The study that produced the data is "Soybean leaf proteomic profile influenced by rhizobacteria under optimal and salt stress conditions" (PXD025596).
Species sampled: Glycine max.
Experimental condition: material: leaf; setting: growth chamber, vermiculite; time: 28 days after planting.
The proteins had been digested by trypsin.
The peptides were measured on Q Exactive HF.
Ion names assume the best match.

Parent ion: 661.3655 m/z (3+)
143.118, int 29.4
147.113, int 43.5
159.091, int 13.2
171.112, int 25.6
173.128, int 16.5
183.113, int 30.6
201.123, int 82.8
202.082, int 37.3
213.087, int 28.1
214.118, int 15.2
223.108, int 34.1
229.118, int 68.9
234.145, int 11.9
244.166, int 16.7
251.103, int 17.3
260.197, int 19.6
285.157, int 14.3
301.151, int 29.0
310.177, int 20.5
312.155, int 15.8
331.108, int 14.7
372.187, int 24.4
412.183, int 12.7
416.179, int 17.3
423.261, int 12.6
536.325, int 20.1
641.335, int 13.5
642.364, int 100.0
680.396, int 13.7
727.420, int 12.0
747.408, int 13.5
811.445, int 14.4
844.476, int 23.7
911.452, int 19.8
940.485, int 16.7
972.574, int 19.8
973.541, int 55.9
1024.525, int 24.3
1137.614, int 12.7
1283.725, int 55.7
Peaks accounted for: y11++ at 642.364, a2 at 201.123, b2 at 229.118, y11 at 1283.725, y1 at 147.113, internal SN at 202.082, internal VA-CO at 143.118, internal SNV at 301.151, internal PD at 213.087, internal VA at 171.112, internal SNVA at 372.187, y7 at 844.476, y9++ at 536.325, b9 at 911.452, y8 at 972.574, y2 at 260.197, internal DSNV at 416.179, internal VPD at 312.155, internal NV at 214.118, internal NVA at 285.157, b4-H2O at 412.183, y13++ at 727.420
Top hit: LDSNVAVPDVKEDQVLIK
Confidence: 90%
Alternative assignments: none
Modifications: none | Elemental formula: C87H148N22O30 | Share of listed intensity explained: 67% | Bond coverage: 8 of 17 | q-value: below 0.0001 | Measured neutral mass: 1981.075 Da | Residues the ladder does not order: L1-D2, S3-V5, A6-V7, P8-D9, E12-L16